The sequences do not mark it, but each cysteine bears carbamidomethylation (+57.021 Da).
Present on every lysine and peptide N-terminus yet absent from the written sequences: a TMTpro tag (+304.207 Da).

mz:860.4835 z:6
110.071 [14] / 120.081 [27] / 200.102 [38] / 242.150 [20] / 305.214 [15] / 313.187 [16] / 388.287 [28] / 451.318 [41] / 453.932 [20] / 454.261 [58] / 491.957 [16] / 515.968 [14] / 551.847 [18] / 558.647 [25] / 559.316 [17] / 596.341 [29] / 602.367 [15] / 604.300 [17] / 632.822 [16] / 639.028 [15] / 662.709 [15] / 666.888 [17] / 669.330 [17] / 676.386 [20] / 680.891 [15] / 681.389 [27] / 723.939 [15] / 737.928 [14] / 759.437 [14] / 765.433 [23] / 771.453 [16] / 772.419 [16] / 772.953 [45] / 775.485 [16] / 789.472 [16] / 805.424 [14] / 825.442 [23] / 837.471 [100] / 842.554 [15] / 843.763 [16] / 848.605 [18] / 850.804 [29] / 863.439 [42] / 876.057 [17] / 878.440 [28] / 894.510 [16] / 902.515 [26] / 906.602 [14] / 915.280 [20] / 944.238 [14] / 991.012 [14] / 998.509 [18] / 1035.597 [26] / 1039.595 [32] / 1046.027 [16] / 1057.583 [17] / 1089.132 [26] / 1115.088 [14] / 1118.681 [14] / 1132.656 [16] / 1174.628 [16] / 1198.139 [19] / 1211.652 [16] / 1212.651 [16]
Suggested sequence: KVHEEEIAELQAQIQYAQISVEM[Oxidation]DVTKPDLSAALK (strong, 90%)
Modifications: oxidation on M23
Chemical formula: C204[13C]28H382N48[15N]8O71S
Monoisotopic mass: 5156.8425 Da
Mass error: +2.9 ppm
Cleavages seen: 13 of 34
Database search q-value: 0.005
Fragment ions:
451.32 y1
906.60 y6
1118.68 y8
876.06 y11++
551.85 b4++
680.89 b6++
454.26 b6+++
491.96 b7+++
772.95 b8++
837.47 b9++
558.65 b9+++
596.34 b10+++
639.03 b11+++
662.71 b12+++
1057.58 b13++
775.49 y5-H2O
313.19 int. LQA
110.07 imm H
305.21 whole tag

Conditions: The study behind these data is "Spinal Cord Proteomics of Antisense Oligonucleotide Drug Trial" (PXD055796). organism=Homo sapiens. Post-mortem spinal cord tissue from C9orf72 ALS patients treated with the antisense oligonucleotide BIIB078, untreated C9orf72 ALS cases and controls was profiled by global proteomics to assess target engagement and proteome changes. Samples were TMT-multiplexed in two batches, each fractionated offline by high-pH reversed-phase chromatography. Sample conditions: run type: fraction series; material: spinal cord tissue; extract: high-pH reversed-phase peptide fraction; fraction: 06. Digestion enzyme: trypsin. Acquisition: HCD on Orbitrap Astral.